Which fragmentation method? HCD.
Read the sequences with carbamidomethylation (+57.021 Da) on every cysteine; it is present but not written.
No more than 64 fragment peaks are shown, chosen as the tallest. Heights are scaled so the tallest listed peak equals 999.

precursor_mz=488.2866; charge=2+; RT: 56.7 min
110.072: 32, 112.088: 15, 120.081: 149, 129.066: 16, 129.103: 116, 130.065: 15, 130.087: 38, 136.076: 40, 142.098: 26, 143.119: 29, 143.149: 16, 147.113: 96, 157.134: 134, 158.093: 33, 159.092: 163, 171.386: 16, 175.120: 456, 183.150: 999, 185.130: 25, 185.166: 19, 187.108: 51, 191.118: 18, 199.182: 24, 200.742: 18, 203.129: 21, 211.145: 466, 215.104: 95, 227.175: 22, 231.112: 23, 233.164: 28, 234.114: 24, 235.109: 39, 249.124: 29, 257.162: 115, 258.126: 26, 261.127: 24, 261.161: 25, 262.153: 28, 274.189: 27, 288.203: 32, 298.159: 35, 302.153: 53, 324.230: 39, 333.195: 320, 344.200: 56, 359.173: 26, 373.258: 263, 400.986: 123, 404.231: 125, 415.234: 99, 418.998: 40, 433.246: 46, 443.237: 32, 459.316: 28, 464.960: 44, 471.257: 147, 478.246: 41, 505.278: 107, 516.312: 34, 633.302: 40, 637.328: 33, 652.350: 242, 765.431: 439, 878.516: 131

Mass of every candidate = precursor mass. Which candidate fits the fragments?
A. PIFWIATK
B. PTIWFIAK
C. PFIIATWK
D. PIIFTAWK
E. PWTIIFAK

D, PIIFTAWK.

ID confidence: 0.99
Matched peaks:
* 147.113 = y1
* 333.195 = y2
* 404.231 = y3
* 505.278 = y4
* 652.350 = y5
* 765.431 = y6
* 878.516 = y7
* 211.145 = b2
* 324.230 = b3
* 129.103 = y1-H2O
* 130.087 = y1-NH3
* 183.150 = a2
* 199.182 = internal II-CO
* 227.175 = internal II
* 231.112 = internal FT-H2O
* 233.164 = internal IF-CO
* 249.124 = internal FT
* 258.126 = internal AW
* 261.161 = internal IF
* 359.173 = internal TAW
* 433.246 = internal IFTA
* 120.081 = imm. F
* 159.092 = imm. W